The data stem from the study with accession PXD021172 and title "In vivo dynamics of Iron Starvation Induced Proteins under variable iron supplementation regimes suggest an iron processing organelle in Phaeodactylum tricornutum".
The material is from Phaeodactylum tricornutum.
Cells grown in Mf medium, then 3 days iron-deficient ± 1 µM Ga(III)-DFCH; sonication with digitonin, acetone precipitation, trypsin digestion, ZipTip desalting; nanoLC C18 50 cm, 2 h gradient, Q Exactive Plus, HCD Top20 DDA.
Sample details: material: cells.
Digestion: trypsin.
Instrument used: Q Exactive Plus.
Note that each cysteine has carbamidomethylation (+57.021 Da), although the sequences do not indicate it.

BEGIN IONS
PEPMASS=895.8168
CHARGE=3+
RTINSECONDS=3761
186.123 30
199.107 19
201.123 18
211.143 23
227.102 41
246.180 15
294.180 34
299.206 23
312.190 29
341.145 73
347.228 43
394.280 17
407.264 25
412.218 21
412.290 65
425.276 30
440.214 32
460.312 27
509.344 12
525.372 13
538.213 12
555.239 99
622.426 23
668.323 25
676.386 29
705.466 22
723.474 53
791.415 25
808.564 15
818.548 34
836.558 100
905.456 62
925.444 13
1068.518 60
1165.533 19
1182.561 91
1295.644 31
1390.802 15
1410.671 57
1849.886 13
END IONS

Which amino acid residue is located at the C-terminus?
Lysine (K).

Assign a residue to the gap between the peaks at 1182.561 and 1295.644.
Measured gap 113.083 versus residue mass 113.084: a match to leucine or isoleucine (L/I).

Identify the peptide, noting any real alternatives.
- IGKLPITIPENVDINYNDSEITVK (99%)

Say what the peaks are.
m/z 186.123: int. GK
m/z 199.107: int. PE-CO
m/z 201.123: int. TV
m/z 211.143: int. LP
m/z 227.102: int. PE
m/z 246.180: y(2)+
m/z 294.180: int. PIT-H2O
m/z 299.206: b(3)+
m/z 312.190: int. PIT
m/z 341.145: int. PEN
m/z 347.228: y(3)+
m/z 394.280: b(4)-H2O+
m/z 412.290: b(4)+
m/z 425.276: int. LPIT
m/z 440.214: int. PENV
m/z 460.312: y(4)+
m/z 509.344: b(5)+
m/z 555.239: int. PENVD
m/z 622.426: b(6)+
m/z 668.323: int. PENVDI
m/z 676.386: y(6)+
m/z 705.466: b(7)-H2O+
m/z 723.474: b(7)+
m/z 791.415: y(7)+
m/z 808.564: a(8)+
m/z 818.548: b(8)-H2O+
m/z 836.558: b(8)+
m/z 905.456: y(8)+
m/z 925.444: y(16)++
m/z 1068.518: y(9)+
m/z 1165.533: y(10)-NH3+
m/z 1182.561: y(10)+
m/z 1295.644: y(11)+
m/z 1390.802: b(13)+
m/z 1410.671: y(12)+
m/z 1849.886: y(16)+

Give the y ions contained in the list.
y2, y3, y4, y6, y7, y8, y9, y10, y11, y12 and y16.

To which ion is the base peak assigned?
The signal at m/z 836.558 corresponds to b(8)+, namely the first 8 residues (IGKLPITI), charge 1+.